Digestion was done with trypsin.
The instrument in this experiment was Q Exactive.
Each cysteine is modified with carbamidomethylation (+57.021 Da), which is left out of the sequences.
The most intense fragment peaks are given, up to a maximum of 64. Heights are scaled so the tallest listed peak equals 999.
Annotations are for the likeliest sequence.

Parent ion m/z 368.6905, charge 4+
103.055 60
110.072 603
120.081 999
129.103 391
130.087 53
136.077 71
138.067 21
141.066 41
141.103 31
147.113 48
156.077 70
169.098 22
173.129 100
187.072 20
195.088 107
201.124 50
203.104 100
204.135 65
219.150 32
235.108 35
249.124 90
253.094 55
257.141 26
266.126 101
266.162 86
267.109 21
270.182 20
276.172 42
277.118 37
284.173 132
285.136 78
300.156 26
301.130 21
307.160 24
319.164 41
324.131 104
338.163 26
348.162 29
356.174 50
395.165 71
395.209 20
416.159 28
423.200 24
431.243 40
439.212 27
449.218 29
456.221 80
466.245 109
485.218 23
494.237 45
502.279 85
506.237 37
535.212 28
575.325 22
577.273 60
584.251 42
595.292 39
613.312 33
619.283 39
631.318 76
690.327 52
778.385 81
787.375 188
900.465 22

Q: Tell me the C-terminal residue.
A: Lysine, i.e. K.

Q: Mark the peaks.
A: 147.113 [y1], 284.173 [y2], 431.243 [y3], 502.279 [y4], 631.318 [y5], 778.385 [y6], 266.126 [b3], 395.165 [b4], 494.237 [b5], 595.292 [b6], 129.103 [y1-H2O], 130.087 [y1-NH3], 266.162 [y2-H2O], 613.312 [y5-H2O], 307.160 [y5-H2O++], 577.273 [b6-H2O], 466.245 [a5], 173.129 [int VT-CO], 195.088 [int GH], 201.124 [int VT], 249.124 [int FE-CO], 257.141 [int FH-CO], 267.109 [int HE], 277.118 [int FE], 285.136 [int FH], 324.131 [int GHE], 356.174 [int AFH], 423.200 [int GHEV], 485.218 [int EAFH], 110.072 [H immonium], 120.081 [F immonium]

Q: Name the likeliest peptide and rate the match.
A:
  AGHEVTVFEAFHK, almost certain, 99%
Another precursor seems to contribute: IADFKLPAYHDGK (4+, m/z 369.45): 204.135 [y2], 300.156 [b3], 319.164 [y3], 456.221 [y4], 575.325 [b5], 619.283 [y5], 690.327 [y6], 787.375 [y7], 900.465 [y8]